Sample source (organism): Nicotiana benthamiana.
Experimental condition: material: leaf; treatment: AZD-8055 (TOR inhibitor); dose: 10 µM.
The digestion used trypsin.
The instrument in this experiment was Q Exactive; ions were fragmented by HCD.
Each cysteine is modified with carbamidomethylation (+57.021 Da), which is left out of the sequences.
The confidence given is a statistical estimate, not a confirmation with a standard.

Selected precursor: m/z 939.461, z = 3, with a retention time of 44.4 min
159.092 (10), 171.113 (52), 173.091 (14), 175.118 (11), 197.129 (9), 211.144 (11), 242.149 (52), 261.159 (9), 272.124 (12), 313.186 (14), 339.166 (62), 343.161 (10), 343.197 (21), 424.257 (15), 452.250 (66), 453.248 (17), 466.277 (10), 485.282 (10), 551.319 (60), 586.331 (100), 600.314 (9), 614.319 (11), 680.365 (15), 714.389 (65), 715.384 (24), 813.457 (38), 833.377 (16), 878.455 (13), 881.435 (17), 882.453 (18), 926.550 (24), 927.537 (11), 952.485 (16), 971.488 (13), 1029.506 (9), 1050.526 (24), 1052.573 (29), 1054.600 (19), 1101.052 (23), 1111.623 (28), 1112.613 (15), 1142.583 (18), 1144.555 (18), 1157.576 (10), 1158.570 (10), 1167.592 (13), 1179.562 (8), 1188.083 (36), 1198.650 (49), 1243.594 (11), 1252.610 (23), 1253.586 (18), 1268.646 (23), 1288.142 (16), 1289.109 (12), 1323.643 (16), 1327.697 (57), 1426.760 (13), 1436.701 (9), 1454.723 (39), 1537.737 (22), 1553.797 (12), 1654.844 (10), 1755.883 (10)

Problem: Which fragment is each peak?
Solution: 466.277: y3, 882.453: y7, 1052.573: y9, 1167.592: y10, 1268.646: y11, 1454.723: y12, 1553.797: y13, 1654.844: y14, 1755.883: y15, 878.455: y15++, 971.488: y16++, 1050.526: y18++, 1101.052: y19++, 1144.555: y20++, 1188.083: y21++, 1252.610: y22++, 1288.142: y23++, 1323.643: y24++, 171.113: b2, 242.149: b3, 313.186: b4, 1436.701: y12-H2O, 1179.562: y21-NH3++, 1243.594: y22-H2O++, 272.124: int(AAE), 159.092: Imm-W

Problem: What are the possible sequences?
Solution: AVAAESSTGTWTTVWTDGLTSLDRYK
Probability correct: 0.99

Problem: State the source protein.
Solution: Ribulose bisphosphate carboxylase large chain (rbcL, Q3C1J4, Nicotiana sylvestris), residues 56 to 81 (not unique: other genes encoding it, 1).

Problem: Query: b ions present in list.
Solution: b2, b3 and b4.